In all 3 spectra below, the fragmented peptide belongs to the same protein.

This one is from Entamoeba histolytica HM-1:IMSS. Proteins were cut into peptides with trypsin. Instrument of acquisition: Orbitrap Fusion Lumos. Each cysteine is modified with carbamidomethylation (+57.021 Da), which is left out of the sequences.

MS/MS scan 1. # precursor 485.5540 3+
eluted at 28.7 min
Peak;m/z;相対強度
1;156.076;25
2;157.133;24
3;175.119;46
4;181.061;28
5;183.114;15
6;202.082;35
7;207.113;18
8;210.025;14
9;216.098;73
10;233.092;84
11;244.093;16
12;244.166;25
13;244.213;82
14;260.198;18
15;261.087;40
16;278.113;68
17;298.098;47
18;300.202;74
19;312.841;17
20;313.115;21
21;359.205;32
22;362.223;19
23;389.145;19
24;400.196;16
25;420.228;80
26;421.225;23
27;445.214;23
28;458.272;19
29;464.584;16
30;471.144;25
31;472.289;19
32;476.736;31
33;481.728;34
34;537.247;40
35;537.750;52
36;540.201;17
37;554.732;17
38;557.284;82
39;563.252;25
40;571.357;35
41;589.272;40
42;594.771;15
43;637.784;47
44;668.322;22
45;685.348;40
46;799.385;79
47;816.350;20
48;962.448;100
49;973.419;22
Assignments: 260.198 [y2], 261.087 [b2-NH3], 278.113 [b2], 400.196 [y6 2+], 420.228 [y3], 481.728 [y7 2+], 537.247 [y8-NH3 2+], 537.750 [y8-NH3 2+ M+1], 540.201 [internal-NQHC], 557.284 [y4], 589.272 [y9 2+], 637.784 [y10-NH3 2+], 668.322 [y5-NH3], 685.348 [y5], 799.385 [y6], 962.448 [y7]
Putative peptide: YNSQYNQHCLK, probability 0.99

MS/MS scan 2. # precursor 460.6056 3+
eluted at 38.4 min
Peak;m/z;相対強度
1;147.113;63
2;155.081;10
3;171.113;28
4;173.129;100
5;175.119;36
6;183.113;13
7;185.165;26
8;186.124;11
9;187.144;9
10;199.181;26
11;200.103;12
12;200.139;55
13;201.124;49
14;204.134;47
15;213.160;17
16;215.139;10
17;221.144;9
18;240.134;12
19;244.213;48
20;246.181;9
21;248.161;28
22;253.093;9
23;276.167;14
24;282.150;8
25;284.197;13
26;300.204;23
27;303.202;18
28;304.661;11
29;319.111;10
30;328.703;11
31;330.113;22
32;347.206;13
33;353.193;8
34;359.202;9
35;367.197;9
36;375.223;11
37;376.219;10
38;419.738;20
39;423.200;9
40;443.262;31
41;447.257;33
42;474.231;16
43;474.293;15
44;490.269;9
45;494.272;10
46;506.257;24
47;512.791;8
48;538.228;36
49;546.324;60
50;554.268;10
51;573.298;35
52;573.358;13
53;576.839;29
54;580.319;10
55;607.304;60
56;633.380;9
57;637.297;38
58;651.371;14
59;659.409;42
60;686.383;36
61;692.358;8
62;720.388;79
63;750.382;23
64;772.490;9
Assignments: 147.113 [y1], 200.139 [a2], 248.161 [y2], 284.197 [internal-IVA], 304.661 [b5 2+], 376.219 [y3], 447.257 [y4], 494.272 [internal-LKDH], 512.791 [y9 2+], 546.324 [y5], 576.839 [y10 2+], 633.380 [y11 2+], 659.409 [y6], 772.490 [y7]
Putative peptide: NLKDHLIVAQTK, probability 0.99

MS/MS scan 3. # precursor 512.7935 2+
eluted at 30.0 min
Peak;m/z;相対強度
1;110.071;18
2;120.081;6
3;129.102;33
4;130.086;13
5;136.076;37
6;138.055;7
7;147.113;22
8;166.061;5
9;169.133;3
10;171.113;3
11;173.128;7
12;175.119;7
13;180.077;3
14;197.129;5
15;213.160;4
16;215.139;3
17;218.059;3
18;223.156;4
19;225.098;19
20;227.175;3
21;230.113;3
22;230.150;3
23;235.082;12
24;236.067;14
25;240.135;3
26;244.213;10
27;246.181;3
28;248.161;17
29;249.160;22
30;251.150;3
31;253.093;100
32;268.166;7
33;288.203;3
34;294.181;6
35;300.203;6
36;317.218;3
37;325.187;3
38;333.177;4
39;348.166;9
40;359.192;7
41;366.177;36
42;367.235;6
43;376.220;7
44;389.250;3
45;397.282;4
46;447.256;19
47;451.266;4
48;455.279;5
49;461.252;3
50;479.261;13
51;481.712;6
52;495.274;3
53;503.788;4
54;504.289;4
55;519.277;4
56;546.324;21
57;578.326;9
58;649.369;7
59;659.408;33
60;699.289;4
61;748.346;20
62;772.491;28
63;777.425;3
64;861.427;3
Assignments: 110.071 [imm. H], 129.102 [y1-H2O], 130.086 [y1-NH3], 147.113 [y1], 171.113 [internal-VA], 213.160 [internal-IV], 223.156 [internal-HL-CO], 225.098 [a2], 227.175 [internal-LI], 230.113 [internal-QT], 230.150 [y2-H2O], 235.082 [b2-H2O], 240.135 [b4 2+], 248.161 [y2], 251.150 [internal-HL], 253.093 [b2], 325.187 [b6 2+], 348.166 [b3-H2O], 359.192 [y3-NH3], 366.177 [b3], 376.220 [y3], 397.282 [internal-LIVA], 447.256 [y4], 451.266 [a4], 455.279 [y8 2+], 461.252 [b4-H2O], 479.261 [b4], 503.788 [prec-H2O 2+], 504.289 [prec-H2O 2+ M+1], 546.324 [y5], 578.326 [b5], 649.369 [b6], 659.408 [y6], 772.491 [y7], 777.425 [b7]
Putative peptide: DHLIVAQTK, probability 0.99

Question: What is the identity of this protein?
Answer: Rho GTPase activating protein, putative (EHI_187110, C4LVS8).

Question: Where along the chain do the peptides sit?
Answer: YNSQYNQHCLK (153-163), NLKDHLIVAQTK (230-241), DHLIVAQTK (233-241).

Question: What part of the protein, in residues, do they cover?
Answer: 23 of 894 amino acid residues (3%).